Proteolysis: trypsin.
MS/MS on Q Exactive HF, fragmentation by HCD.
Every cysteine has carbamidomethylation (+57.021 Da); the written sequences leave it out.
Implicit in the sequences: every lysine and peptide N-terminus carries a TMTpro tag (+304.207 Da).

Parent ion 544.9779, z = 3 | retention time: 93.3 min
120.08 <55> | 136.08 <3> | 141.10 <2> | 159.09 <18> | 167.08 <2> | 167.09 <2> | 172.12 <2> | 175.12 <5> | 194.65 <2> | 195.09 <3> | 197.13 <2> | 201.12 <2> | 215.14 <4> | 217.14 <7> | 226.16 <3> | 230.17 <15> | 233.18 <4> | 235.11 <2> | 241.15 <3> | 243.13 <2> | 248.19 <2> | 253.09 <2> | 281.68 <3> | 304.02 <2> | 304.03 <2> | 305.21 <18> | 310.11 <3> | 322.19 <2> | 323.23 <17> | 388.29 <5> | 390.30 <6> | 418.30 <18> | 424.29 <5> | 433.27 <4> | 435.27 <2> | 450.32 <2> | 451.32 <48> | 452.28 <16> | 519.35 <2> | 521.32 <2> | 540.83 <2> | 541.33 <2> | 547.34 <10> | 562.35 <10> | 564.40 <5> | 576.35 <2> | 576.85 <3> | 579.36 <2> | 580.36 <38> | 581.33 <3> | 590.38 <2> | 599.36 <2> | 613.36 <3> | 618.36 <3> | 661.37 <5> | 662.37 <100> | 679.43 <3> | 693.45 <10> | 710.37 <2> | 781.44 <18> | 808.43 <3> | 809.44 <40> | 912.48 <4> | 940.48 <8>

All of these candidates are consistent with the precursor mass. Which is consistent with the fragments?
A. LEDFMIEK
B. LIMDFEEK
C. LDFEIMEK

LEDFMIEK, choice A. Matching b and y ions: 9 for A, 4 for B and 5 for C.

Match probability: 99%
Fragment annotation: {"662.37": "b3", "120.08": "imm. F", "451.32": "y1", "809.44": "b4", "580.36": "y2", "305.21": "tag ion", "781.44": "a4", "418.30": "b1", "562.35": "y2-H2O", "693.45": "y3", "547.34": "b2", "940.48": "b5", "390.30": "a1", "215.14": "internal IE-CO", "912.48": "a5", "281.68": "y2-H2O++", "226.16": "y1++", "243.13": "internal IE", "519.35": "a2"}